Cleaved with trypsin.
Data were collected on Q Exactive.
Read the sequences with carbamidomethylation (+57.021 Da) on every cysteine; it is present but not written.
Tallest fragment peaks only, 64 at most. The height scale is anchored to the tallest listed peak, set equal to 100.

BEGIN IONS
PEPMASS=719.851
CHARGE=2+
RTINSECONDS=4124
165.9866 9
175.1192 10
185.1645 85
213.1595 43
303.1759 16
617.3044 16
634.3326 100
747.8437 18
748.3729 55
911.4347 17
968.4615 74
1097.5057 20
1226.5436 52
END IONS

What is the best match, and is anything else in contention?
* LVEEGYNPAYGAR - 0.99

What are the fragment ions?
175.1192 is y1 | 185.1645 is a2 | 213.1595 is b2 | 303.1759 is y3 | 617.3044 is y6-NH3 | 634.3326 is y6 | 748.3729 is y7 | 911.4347 is y8 | 968.4615 is y9 | 1097.5057 is y10 | 1226.5436 is y11

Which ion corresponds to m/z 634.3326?
The ion y6 gives the peak at m/z 634.3326; it corresponds to the last 6 residues (PAYGAR), charge 1+.

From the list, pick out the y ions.
y1, y3, y6, y7, y8, y9, y10 and y11.

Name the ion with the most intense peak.
The ion at m/z 634.3326 is y6, corresponding to the last 6 residues (PAYGAR), charge 1+.

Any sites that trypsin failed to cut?
None were missed.